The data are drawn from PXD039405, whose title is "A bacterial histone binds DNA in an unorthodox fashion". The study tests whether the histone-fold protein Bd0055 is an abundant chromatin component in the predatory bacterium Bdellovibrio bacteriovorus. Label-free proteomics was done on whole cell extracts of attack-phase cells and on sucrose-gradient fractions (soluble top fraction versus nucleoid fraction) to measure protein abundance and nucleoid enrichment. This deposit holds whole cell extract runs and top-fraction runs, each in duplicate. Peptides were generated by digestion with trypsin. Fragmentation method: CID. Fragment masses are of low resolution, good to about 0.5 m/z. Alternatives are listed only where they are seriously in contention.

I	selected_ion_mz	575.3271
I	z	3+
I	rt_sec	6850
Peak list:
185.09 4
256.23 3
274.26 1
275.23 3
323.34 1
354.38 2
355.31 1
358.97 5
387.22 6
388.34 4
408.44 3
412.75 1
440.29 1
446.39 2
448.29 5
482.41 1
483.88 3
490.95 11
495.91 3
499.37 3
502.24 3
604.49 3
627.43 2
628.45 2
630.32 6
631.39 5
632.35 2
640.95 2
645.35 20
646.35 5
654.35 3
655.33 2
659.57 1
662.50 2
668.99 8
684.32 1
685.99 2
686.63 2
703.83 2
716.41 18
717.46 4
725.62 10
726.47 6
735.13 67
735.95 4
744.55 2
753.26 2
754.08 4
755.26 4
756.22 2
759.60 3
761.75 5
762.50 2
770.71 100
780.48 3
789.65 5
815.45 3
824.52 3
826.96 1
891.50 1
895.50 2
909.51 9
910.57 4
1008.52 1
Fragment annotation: {"y(3)": 275.23, "y(6)": 645.35, "y(7)": 716.41, "y(8)": 815.45, "y(8)^2": 408.44, "y(13)^2": 735.13, "y(14)^2": 770.71, "b(2)": 185.09, "b(3)": 256.23, "b(7)": 780.48, "b(8)": 909.51, "b(9)": 1008.52, "b(11)^2": 604.49, "b(12)^2": 668.99, "b(13)^2": 725.62, "b(14)^2": 754.08, "b(15)^2": 789.65, "y(5)-18": 499.37, "y(6)+i": 646.35, "y(7)+i": 717.46, "b(8)+i": 910.57}
Best match: ALAPK[Carbamidomethyl]LEEVAQELGAK (confidence 65%); alternatively ALAPKLE[Carbamidomethyl]EVAQELGAK (confidence 5%)
These differ only in where the modification sits.
Neutral mass: 1722.959 Da